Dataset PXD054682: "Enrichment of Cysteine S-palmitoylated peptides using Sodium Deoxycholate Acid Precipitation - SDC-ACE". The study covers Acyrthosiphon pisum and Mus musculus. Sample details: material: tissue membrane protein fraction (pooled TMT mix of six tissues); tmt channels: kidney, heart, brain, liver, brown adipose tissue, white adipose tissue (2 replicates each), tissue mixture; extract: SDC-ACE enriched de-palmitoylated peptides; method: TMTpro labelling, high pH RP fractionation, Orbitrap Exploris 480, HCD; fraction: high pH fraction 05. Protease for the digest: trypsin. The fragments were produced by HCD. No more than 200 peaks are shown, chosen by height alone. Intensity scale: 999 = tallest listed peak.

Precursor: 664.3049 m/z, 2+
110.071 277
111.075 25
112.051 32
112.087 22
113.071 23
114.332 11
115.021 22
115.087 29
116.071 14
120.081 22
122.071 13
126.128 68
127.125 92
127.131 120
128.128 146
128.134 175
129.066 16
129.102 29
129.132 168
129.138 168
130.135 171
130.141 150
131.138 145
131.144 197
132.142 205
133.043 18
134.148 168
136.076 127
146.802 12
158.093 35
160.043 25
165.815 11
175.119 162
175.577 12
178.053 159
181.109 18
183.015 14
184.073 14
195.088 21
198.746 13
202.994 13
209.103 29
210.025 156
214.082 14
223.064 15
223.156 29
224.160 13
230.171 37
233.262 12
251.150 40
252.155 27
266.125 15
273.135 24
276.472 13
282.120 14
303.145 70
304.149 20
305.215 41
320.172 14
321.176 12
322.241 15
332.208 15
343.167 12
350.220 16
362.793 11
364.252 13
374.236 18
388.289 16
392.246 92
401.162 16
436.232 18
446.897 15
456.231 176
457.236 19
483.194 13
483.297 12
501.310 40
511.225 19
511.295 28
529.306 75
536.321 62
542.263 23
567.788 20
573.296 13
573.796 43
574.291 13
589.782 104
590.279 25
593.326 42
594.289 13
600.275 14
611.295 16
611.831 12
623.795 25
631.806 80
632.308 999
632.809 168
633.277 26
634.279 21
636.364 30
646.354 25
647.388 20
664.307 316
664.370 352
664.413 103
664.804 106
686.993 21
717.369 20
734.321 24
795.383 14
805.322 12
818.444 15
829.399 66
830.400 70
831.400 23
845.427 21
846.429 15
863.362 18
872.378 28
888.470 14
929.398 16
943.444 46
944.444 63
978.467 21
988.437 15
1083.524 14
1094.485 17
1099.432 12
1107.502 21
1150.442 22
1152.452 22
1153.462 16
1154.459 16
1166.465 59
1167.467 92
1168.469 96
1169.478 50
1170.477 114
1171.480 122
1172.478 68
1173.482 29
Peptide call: (+304.21)-C(+57.02)EYDGSHR - high, 95%
PTMs: a TMTpro tag on the N-terminus and carbamidomethylation on C1 | Elemental formula: C48[13C]7H83N15[15N]2O19S | Calculated mass: 1326.5947 Da | Precursor error: +0.4 ppm | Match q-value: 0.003 | From protein: Prolow-density lipoprotein receptor-related protein 1 (Lrp1, Q91ZX7) | Species: Mus musculus
Interpreted peaks:
y1+: 175.119
y4+: 456.231
y6+: 734.321
y7+: 863.362
b2+: 594.289
b4+: 872.378
b5+: 929.398
y1-NH3+: 158.093
parent++: 664.307
immonium H: 110.071
immonium R-NH3: 112.087
immonium C(cam): 133.043
immonium Y: 136.076
intact tag: 305.215
tag reporter: 126.128
tag reporter: 127.125
tag reporter: 127.131
tag reporter: 128.128
tag reporter: 128.134
tag reporter: 129.132
tag reporter: 129.138
tag reporter: 130.135
tag reporter: 130.141
tag reporter: 131.138
tag reporter: 131.144
tag reporter: 132.142
tag reporter: 134.148
immonium H M+1: 111.075
y4+ M+1: 457.236
parent++ M+1: 664.804